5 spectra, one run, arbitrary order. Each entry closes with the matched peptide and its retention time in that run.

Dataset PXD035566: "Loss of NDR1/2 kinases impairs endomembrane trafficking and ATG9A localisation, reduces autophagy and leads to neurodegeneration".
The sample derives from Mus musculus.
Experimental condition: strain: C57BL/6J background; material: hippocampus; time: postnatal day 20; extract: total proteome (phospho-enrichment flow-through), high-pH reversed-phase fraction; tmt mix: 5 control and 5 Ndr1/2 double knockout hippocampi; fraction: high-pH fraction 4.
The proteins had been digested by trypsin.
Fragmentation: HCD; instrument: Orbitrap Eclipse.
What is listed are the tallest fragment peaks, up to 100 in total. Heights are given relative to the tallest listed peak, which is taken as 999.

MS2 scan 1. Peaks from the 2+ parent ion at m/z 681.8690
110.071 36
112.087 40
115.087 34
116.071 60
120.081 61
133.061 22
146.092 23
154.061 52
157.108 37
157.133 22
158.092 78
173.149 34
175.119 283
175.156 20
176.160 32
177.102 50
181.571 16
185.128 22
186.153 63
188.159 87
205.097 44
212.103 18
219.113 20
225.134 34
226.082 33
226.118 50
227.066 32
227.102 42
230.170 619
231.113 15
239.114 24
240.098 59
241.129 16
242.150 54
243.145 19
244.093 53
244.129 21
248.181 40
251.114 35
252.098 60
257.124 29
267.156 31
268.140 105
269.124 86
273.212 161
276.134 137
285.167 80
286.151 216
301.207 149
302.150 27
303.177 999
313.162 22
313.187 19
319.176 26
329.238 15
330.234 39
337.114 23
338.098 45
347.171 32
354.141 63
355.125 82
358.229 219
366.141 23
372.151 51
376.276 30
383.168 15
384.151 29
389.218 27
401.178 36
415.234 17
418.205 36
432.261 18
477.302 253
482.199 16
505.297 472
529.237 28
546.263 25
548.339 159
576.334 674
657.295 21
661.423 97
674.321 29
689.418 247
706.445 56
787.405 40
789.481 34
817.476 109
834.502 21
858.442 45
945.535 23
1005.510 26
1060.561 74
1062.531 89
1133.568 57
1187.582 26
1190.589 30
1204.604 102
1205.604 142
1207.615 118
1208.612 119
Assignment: (tmt)-AGFALQQDQR
Confidence in the match: 99%
Identified fragments:
| m/z | ion |
|---|---|
| 303.18 | y2 |
| 576.33 | b4 |
| 230.17 | intact tag |
| 505.30 | b3 |
| 175.12 | y1 |
| 477.30 | a3 |
| 689.42 | b5 |
| 358.23 | b2 |
| 286.15 | y2-NH3 |
| 273.21 | a1 |
| 548.34 | a4 |
| 301.21 | b1 |
| 276.13 | int(GFA) |
| 817.48 | b6 |
| 661.42 | a5 |
| 1062.53 | y9 |
| 285.17 | y2-H2O |
| 158.09 | y1-NH3 |
| 1060.56 | b8 |
| 120.08 | immonium F |
| 242.15 | int(LQ) |
| 244.09 | int(QD) |
| 372.15 | int(QQD) |
| 177.10 | int(GF-CO) |
| 858.44 | y7 |
| 205.10 | int(GF) |
| 787.41 | y6 |
| 112.09 | immonium R-NH3 |
| 330.23 | a2 |
| 157.11 | y1-H2O |
| 418.21 | y3 |
| 401.18 | y3-NH3 |
| 789.48 | a6 |
| 257.12 | int(QQ) |
| 674.32 | y5 |
| 529.24 | y4-NH3 |
| 389.22 | int(GFAL) |
| 1005.51 | y8 |
| 546.26 | y4 |
| 945.54 | b7 |
| 157.13 | int(AL-CO) |
| 185.13 | int(AL) |
| 657.30 | y5-NH3 |
| 219.11 | int(FA) |
| 313.19 | int(ALQ) |
Retention time: 53.4 min

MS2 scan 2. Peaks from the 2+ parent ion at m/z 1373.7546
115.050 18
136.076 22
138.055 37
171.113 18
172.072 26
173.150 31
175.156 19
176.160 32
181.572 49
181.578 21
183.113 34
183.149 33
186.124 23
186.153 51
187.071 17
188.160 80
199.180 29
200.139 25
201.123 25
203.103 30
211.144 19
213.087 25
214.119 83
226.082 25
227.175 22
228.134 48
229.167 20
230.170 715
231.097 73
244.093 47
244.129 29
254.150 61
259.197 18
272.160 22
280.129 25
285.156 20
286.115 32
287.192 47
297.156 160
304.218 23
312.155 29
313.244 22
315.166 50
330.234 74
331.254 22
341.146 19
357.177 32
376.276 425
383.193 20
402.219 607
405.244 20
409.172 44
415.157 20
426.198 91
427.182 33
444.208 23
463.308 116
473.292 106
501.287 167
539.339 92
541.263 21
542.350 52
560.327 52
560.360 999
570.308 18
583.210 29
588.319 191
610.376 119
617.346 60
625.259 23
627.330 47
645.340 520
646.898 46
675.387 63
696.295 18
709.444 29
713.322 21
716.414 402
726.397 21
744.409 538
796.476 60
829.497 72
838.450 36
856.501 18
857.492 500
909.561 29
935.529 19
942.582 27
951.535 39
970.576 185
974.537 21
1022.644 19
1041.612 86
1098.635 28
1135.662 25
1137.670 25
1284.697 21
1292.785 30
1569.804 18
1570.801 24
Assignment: (tmt)-GDVSGVLIAGGENGNIILYDPSK(tmt)
Confidence in the match: 99%
Identified fragments:
| m/z | ion |
|---|---|
| 560.36 | y3 |
| 230.17 | intact tag |
| 402.22 | b2 |
| 744.41 | b6 |
| 645.34 | b5 |
| 857.49 | b7 |
| 376.28 | y1 |
| 716.41 | a6 |
| 588.32 | b4 |
| 970.58 | b8 |
| 501.29 | b3 |
| 463.31 | y2 |
| 473.29 | a3 |
| 1041.61 | b9 |
| 829.50 | a7 |
| 675.39 | y4 |
| 617.35 | a5 |
| 560.33 | a4 |
| 542.35 | y3-H2O |
| 228.13 | int(NI) |
| 244.09 | int(EN) |
| 627.33 | b5-H2O |
| 287.19 | b1 |
| 951.54 | y6 |
| 838.45 | y5 |
| 286.12 | int(NGN) |
| 244.13 | int(VSG) |
| 199.18 | int(LI-CO) |
| 1098.64 | b10 |
| 942.58 | a8 |
| 172.07 | int(NG) |
| 226.08 | int(EN-H2O) |
| 213.09 | int(DP) |
| 200.14 | int(NI-CO) |
| 1570.80 | b15 M+1 |
| 227.18 | int(LI) |
| 136.08 | immonium Y |
| 726.40 | b6-H2O |
| 1284.70 | b12 |
| 415.16 | int(ENGN) |
| 285.16 | int(GNI) |
| 259.20 | a1 |
| 570.31 | b4-H2O |
| 1569.80 | b15 |
| 115.05 | int(GG) |
| 187.07 | int(GE) |
Retention time: 133.3 min

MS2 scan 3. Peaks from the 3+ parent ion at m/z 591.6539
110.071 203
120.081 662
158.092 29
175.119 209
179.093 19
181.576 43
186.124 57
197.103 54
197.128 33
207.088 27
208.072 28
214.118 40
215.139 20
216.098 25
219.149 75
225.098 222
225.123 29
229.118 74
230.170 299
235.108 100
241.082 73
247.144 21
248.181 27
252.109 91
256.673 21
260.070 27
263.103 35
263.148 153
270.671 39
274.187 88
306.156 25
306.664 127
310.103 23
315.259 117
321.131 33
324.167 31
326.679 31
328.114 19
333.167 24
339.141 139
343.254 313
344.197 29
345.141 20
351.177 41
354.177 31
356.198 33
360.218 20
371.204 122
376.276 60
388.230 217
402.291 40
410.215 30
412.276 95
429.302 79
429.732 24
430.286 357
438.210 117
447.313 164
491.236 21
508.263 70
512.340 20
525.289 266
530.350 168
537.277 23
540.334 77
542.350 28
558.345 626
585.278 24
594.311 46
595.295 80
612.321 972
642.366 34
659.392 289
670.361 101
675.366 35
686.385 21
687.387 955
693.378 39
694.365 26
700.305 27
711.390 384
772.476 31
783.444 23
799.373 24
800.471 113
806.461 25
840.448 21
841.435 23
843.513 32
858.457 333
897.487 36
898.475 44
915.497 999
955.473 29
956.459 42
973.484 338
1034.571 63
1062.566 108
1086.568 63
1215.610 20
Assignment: (tmt)-LSQELDFVSHNVR
Confidence in the match: 99%
Identified fragments:
| m/z | ion |
|---|---|
| 915.50 | b6 |
| 612.32 | y5 |
| 687.39 | b4 |
| 120.08 | immonium F |
| 558.35 | b3 |
| 711.39 | y6 |
| 430.29 | b2 |
| 973.48 | y8 |
| 858.46 | y7 |
| 343.25 | b1 |
| 230.17 | intact tag |
| 659.39 | a4 |
| 525.29 | y4 |
| 225.10 | int(SH) |
| 388.23 | y3 |
| 175.12 | y1 |
| 110.07 | immonium H |
| 530.35 | a3 |
| 263.15 | y4²⁺ |
| 339.14 | int(SHN) |
| 306.66 | y5²⁺ |
| 371.20 | y3-NH3 |
| 315.26 | a1 |
| 438.21 | int(VSHN) |
| 800.47 | b5 |
| 1062.57 | b7 |
| 670.36 | b4-NH3 |
| 235.11 | int(DF-CO) |
| 412.28 | b2-H2O |
| 252.11 | int(HN) |
| 274.19 | y2 |
| 595.30 | y5-NH3 |
| 540.33 | b3-H2O |
| 219.15 | int(FV-CO) |
| 229.12 | int(LD) |
| 508.26 | y4-NH3 |
| 1086.57 | y9 |
| 1034.57 | a7 |
| 186.12 | int(NV-CO) |
| 197.10 | int(SH-CO) |
| 594.31 | y5-H2O |
| 898.48 | b6-NH3 |
| 956.46 | y8-NH3 |
| 351.18 | int(HNV) |
| 214.12 | int(NV) |
| 402.29 | a2 |
| 897.49 | b6-H2O |
| 263.10 | int(DF) |
| 321.13 | int(SHN-H2O) |
| 356.20 | y6²⁺ |
| 772.48 | a5 |
| 324.17 | int(VSH) |
| 158.09 | y1-NH3 |
| 955.47 | y8-H2O |
| 207.09 | int(SH-H2O) |
| 694.37 | y6-NH3 |
| 216.10 | int(SQ) |
| 306.16 | int(VSH-H2O) |
| 429.73 | y7²⁺ |
| 841.44 | y7-NH3 |
| 783.44 | b5-NH3 |
| 247.14 | int(FV) |
| 840.45 | y7-H2O |
| 1215.61 | y10 |
| 345.14 | int(SQE) |
Retention time: 94.7 min

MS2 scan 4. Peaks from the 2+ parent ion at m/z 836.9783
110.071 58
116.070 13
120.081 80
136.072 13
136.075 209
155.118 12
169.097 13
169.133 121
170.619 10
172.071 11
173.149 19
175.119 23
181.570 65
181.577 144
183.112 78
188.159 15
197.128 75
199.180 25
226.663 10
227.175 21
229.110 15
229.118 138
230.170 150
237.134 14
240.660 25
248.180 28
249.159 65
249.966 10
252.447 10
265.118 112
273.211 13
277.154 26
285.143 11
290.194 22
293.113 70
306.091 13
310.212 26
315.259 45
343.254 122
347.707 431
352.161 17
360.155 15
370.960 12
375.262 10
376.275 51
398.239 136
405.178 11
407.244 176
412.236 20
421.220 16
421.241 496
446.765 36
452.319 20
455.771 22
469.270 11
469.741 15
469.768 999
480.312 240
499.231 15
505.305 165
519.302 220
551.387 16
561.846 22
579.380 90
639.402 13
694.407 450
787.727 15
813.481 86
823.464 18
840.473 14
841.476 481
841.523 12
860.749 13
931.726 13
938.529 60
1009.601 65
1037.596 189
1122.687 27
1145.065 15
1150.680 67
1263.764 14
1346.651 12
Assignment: (tmt)-IHVDFPVILYEV
Confidence in the match: 99%
Identified fragments:
| m/z | ion |
|---|---|
| 469.77 | b6²⁺ |
| 841.48 | b5 |
| 694.41 | b4 |
| 480.31 | b2 |
| 519.30 | b7²⁺ |
| 136.08 | immonium Y |
| 1037.60 | b7 |
| 230.17 | intact tag |
| 229.12 | y2-H2O |
| 343.25 | b1 |
| 169.13 | int(PV-CO) |
| 265.12 | int(YE-CO) |
| 579.38 | b3 |
| 813.48 | a5 |
| 120.08 | immonium F |
| 197.13 | int(PV) |
| 293.11 | int(YE) |
| 1150.68 | b8 |
| 249.16 | int(LY-CO) |
| 1009.60 | a7 |
| 938.53 | b6 |
| 110.07 | immonium H |
| 315.26 | a1 |
| 1122.69 | a8 |
| 277.15 | int(LY) |
| 310.21 | int(PVI) |
| 199.18 | int(IL-CO) |
| 227.18 | int(IL) |
| 452.32 | a2 |
| 823.46 | b5-H2O |
| 352.16 | int(HVD) |
| 551.39 | a3 |
| 499.23 | int(HVDF) |
| 360.16 | int(DFP) |
| 237.13 | int(HV) |
| 1263.76 | b9 |
Retention time: 161.6 min

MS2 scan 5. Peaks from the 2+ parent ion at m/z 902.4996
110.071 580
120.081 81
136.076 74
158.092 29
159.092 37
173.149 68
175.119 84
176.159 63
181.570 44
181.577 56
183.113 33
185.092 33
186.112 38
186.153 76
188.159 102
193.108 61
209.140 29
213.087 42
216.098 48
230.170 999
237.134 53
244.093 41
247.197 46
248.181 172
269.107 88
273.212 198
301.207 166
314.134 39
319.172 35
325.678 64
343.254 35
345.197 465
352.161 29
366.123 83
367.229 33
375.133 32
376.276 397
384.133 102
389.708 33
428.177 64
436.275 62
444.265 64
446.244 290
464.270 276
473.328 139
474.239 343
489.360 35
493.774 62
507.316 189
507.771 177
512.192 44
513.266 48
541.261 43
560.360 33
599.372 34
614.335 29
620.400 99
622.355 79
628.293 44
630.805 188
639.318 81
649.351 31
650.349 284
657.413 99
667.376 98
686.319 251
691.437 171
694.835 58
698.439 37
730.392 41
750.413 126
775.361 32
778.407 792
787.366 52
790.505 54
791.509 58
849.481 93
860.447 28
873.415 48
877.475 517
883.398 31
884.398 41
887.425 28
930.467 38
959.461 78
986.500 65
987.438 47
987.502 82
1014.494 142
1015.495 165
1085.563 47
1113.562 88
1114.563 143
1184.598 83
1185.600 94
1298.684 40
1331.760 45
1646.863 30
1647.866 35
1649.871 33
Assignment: (tmt)-DEPDTNLVALMK(tmt)
Confidence in the match: 99%
Identified fragments:
| m/z | ion |
|---|---|
| 230.17 | intact tag |
| 345.20 | b1 |
| 376.28 | y1 |
| 474.24 | b2 |
| 446.24 | a2 |
| 686.32 | b4 |
| 507.32 | y2 |
| 691.44 | y4 |
| 1015.50 | b7 M+1 |
| 1014.49 | b7 |
| 620.40 | y3 |
| 1185.60 | b9 M+1 |
| 1113.56 | b8 |
| 1184.60 | b9 |
| 986.50 | a7 |
| 428.18 | int(PDTN) |
| 790.51 | y5 |
| 787.37 | b5 |
| 1085.56 | a8 |
| 541.26 | int(PDTNL) |
| 314.13 | int(PDT) |
| 883.40 | b6-H2O |
Retention time: 115.5 min